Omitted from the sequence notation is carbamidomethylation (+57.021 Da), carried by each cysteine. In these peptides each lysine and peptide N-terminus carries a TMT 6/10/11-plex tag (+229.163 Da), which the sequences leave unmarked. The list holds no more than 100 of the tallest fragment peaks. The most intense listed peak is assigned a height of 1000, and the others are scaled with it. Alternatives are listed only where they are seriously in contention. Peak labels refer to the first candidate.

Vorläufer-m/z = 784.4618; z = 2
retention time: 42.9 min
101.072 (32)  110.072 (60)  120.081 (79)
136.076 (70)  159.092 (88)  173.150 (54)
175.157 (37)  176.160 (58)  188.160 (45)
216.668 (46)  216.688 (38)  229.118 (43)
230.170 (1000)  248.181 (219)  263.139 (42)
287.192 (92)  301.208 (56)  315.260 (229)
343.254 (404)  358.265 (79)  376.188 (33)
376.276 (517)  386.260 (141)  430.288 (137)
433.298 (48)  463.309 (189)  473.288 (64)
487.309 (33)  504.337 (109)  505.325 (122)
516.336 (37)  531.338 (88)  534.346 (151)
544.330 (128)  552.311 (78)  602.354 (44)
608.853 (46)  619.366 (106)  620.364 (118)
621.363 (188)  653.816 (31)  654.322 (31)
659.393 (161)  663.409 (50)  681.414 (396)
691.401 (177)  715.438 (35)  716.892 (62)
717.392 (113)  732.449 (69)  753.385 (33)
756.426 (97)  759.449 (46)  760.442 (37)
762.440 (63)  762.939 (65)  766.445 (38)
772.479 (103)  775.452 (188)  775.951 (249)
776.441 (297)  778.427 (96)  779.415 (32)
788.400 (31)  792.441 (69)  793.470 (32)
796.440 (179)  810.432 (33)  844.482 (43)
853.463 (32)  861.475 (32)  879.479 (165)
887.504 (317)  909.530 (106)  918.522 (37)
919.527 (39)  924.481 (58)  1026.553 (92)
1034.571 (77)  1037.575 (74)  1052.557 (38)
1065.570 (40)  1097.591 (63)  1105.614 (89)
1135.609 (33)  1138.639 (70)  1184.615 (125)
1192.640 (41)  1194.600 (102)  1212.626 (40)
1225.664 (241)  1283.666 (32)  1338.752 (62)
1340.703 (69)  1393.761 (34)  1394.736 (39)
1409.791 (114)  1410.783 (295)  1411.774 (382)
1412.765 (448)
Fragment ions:
y1 +K: 376.276
y2 +S: 463.309
y3 +A: 534.346
y4 +F: 681.414
y5 +D: 796.440
y6 +L: 909.530
y7 +Q: 1037.575
y8 +T: 1138.639
y9 +S: 1225.664
b1 +I: 343.254
b2 +S: 430.288
b3 +T: 531.338
b4 +Q: 659.393
b5 +L: 772.479
b6 +D: 887.504
b7 +F: 1034.571
b8 +A: 1105.614
b9 +S: 1192.640
y1-H2O: 358.265
y3-H2O: 516.336
y4-H2O: 663.409
y5-H2O: 778.427
y5-NH3: 779.415
a1: 315.260
precursor-H2O++: 775.452
precursor-NH3++: 775.951
int. LDF: 376.188
Q immonium: 101.072
F immonium: 120.081
tag ion: 230.170
Top hit: ISTQLDFASK
Est. probability: 99%
Modified residues: only the fixed ones
Chemical formula: C65[13C]8H120N14[15N]2O21
Matched intensity: 48%
Bonds covered: 9 of 9
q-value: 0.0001
Organism: Rattus norvegicus
Observed mass: 1566.909 Da
Residues whose order the peaks leave open: none
Probable second peptide in the scan: GVSAFSTWEK (2+, m/z 785.44): b2 386.260, b4 544.330, b5 691.401, y4 792.441, b7 879.479, y6 1026.553, y7 1097.591, y8 1184.615, b9 1194.600

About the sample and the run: This one is from Rattus norvegicus. Conditions of this sample: material: adenohypophysis; multiplexed conditions: negative control and GnRH (gonadorelin) treated. Cleaved with trypsin. These are HCD spectra acquired on Q Exactive HF.